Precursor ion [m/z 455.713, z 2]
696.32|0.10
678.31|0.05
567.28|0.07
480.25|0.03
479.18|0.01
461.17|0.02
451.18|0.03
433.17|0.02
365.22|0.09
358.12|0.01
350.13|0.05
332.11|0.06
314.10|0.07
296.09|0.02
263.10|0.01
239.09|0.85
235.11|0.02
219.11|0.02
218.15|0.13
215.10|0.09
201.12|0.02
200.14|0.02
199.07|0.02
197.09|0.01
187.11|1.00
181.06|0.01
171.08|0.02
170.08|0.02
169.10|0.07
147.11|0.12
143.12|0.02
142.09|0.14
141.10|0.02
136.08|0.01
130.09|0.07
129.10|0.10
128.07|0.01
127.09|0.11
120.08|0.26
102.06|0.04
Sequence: DVESDFAK - 99%
Chemical formula: C39H59N9O16; Backbone bonds with an ion: 6 of 7; From protein: Protein disulfide-isomerase (P4HB, A0A9L0RNA6); Position in protein: 197-204; Neutral mass: 909.411 Da; Residues whose order the peaks leave open: D1-V2
Fragment assignments:
a2: 187.11
immonium F: 120.08
y2: 218.15
y1: 147.11
y1-18: 129.10
y6: 696.32
y3: 365.22
b2: 215.10
internal-ESD-18: 314.10
y1-17: 130.09
y5: 567.28
internal-ESD: 332.11
internal-SDF: 350.13
y6-18: 678.31
immonium E: 102.06
y4: 480.25
internal-DF-28: 235.11
y2-17: 201.12
y2-18: 200.14
internal-FA: 219.11
internal-DF: 263.10
internal-ESDF: 479.18
b2-18: 197.09

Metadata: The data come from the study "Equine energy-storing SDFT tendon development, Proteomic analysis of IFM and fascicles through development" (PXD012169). Source organism: Equus caballus. Sample conditions: material: superficial digital flexor tendon interfascicular matrix; time: foetus (6-9 months gestation). The digesting enzyme was trypsin. Which instrument? Q Exactive.